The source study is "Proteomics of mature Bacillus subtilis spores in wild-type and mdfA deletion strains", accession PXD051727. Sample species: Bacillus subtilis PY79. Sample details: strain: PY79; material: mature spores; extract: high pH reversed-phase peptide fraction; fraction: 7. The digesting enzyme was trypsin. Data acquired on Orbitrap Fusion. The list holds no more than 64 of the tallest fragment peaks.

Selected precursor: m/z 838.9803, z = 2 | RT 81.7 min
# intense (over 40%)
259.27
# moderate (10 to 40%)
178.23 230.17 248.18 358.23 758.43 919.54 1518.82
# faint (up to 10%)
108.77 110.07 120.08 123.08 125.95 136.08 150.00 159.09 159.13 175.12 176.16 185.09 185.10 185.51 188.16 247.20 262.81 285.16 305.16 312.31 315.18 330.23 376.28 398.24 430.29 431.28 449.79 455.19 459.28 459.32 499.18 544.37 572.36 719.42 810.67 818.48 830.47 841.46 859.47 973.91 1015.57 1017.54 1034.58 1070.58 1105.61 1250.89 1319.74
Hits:
1. [TMT6plex]-QTIADTVGIGGIFR [0.99]
Bonds covered: 9 of 13; Protein: Alpha-galactosidase (melA, O34645); Protein positions: 106-119
Identified fragments: 230.17 = cleaved tag, 919.54 = y9+, 758.43 = b5+, 358.23 = b1+, 175.12 = y1+, 330.23 = a1+, 1319.74 = y13+, 1015.57 = b8+, 859.47 = b6+, 459.28 = b2+, 120.08 = imm(F), 1034.58 = y10+, 572.36 = b3+, 719.42 = y7+, 1105.61 = y11+, 305.16 = y2-NH3+, 830.47 = precursor-NH3++, 841.46 = b6-H2O+, 818.48 = y8+, 1017.54 = y10-NH3+, 544.37 = a3+, 431.28 = a2+, 285.16 = internal-GIGG